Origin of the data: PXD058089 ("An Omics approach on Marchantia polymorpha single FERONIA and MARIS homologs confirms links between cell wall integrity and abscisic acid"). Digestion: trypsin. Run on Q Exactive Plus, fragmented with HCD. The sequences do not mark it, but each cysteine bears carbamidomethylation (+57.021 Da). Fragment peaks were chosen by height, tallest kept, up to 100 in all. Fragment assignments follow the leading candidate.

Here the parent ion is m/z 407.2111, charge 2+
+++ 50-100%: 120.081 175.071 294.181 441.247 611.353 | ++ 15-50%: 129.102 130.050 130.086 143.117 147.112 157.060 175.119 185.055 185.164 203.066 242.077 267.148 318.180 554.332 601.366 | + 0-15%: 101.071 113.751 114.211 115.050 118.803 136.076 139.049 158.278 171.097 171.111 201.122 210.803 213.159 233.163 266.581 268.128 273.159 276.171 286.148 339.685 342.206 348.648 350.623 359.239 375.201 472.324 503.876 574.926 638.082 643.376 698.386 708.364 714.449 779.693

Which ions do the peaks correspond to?
147.11	y1 +K
294.18	y2 +F
441.25	y3 +F
554.33	y4 +I
611.35	y5 +G
698.39	y6 +S
203.07	b2 +DS
129.10	y1-18
130.09	y1-17
276.17	y2-18
185.06	b2-18
242.08	b3-18
175.07	a2
143.12	int GI-28
171.11	int GI
318.18	int GIF
120.08	Imm-F

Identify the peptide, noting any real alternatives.
DSGIFFK
Match probability: 0.99

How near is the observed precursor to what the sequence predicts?
A theoretical m/z of 407.2107 puts the error at +1.0 ppm.

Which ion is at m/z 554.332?
At m/z 554.332 the ion is y4, which denotes the last 4 residues (IFFK), charge 1+.

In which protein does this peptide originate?
Uncharacterized protein (AXG93_606s1090, A0A176VJD7), residues 233 to 239.